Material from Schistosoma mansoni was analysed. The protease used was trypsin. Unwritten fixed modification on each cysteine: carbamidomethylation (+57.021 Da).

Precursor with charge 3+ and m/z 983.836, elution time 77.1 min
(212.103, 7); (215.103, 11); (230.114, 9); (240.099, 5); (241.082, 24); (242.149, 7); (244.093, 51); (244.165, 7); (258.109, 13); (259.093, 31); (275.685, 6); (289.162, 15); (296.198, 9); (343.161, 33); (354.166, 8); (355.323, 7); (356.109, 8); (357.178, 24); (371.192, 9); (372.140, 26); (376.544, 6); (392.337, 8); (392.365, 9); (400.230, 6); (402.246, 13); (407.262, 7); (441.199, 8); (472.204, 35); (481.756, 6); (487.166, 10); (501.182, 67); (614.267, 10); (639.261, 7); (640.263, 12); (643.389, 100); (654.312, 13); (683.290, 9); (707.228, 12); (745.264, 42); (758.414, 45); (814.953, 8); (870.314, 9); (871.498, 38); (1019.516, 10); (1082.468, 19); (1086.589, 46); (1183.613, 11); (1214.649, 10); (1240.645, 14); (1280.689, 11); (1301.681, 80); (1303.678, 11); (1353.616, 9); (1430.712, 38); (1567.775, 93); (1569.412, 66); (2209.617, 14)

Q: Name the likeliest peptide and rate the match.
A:
1. VDQELSLIDQLQHESQSQLDQLINR (near certain, 99%)

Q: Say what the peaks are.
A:
643.39 → y5
1567.78 → y13
1301.68 → y11
244.09 → int DQ
1086.59 → y9
758.41 → y6
871.50 → y7
1430.71 → y12
472.20 → b4
343.16 → b3
357.18 → int IDQ
289.16 → y2
654.31 → b6-H2O
402.25 → y3
258.11 → int QE
215.10 → b2
1214.65 → y10
371.19 → int QEL
230.11 → int QE-CO
242.15 → int QL
240.10 → int QE-H2O

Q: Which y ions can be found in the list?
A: y2, y3, y5, y6, y7, y9, y10, y11, y12 and y13.